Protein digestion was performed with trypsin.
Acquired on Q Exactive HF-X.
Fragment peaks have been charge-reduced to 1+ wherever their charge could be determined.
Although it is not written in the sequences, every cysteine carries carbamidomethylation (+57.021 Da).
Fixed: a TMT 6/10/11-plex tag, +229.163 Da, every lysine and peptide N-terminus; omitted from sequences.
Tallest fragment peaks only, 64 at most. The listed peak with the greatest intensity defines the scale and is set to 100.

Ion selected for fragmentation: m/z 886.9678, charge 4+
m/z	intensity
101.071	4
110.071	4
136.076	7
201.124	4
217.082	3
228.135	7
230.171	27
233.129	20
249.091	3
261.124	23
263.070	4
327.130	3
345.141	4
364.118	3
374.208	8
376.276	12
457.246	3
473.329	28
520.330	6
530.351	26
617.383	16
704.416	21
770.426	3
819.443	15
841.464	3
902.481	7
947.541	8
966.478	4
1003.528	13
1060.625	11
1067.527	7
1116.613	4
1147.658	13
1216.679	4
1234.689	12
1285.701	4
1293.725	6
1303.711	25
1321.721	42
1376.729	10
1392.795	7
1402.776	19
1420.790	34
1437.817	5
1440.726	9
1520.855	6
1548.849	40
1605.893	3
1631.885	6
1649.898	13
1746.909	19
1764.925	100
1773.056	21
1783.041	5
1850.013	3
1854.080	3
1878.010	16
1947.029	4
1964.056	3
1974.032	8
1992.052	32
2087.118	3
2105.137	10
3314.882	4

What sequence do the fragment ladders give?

Converting the precursor at m/z 886.9678 (4+) to neutral mass gives 3543.842 Da.

y series, read from the C-terminus, beginning at water plus a proton (19.018):
y1 376.276: +357.258 = K(+229.16)
y2 473.329: +97.053 = P
y3 530.351: +57.022 = G
y4 617.383: +87.032 = S
y5 704.416: +87.033 = S
y6 819.443: +115.027 = D
y7 966.478: +147.035 = M(+15.99)
y8 1067.527: +101.049 = T
y 1440.726: +373.199 = an unassigned stretch
Last y ion to MH+: 2104.12 = an unassigned stretch

Reading from the N-terminal end, the b series starts at a proton (1.007):
b 947.541: +946.534 = an unassigned stretch
b 1060.625: +113.084 = L/I
b 1147.658: +87.033 = S
b 1234.689: +87.031 = S
b 1321.721: +87.032 = S
b 1420.790: +99.069 = V
b 1548.849: +128.059 = Q
b 1649.898: +101.049 = T
b 1764.925: +115.027 = D
b 1878.010: +113.085 = L/I
b 1992.052: +114.042 = N
b 2105.137: +113.085 = L/I

Reading, N- to C-terminus: [946.534]LSSSVQTDLNL[373.199]TM(ox)DSSGPK (unresolved stretches are given as masses). Mass does not tell L from I, so L stands for either.

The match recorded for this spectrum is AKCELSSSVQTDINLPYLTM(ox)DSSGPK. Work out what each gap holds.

946.534: (tmt)-AK(tmt)C(cam)E, 946.531 by calculation
373.199: PYL, 373.200 by calculation
Whole peptide: calculated 3543.841 Da, measured 3543.842.

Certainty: 0.99
Peak identities:
376.276 y1
473.329 y2
530.351 y3
617.383 y4
704.416 y5
819.443 y6
966.478 y7
1067.527 y8
1440.726 y11
947.541 b4
1060.625 b5
1147.658 b6
1234.689 b7
1321.721 b8
1420.790 b9
1548.849 b10
1649.898 b11
1764.925 b12
1878.010 b13
1992.052 b14
2105.137 b15
902.481 y7-CH4SO
1003.528 y8-CH4SO
1116.613 y9-CH4SO
1376.729 y11-CH4SO
1216.679 b7-H2O
1303.711 b8-H2O
1402.776 b9-H2O
1631.885 b11-H2O
1746.909 b12-H2O
1974.032 b14-H2O
2087.118 b15-H2O
1293.725 a8
1392.795 a9
1520.855 a10
1850.013 a13
1964.056 a14
201.124 internal LS
217.082 internal TD
228.135 internal VQ
233.129 internal PY-CO
249.091 internal TM(ox)
261.124 internal PY
263.070 internal M(ox)D
327.130 internal QTD-H2O
345.141 internal QTD
364.118 internal TM(ox)D
374.208 internal LPY
101.071 Q immonium
136.076 Y immonium
230.171 intact tag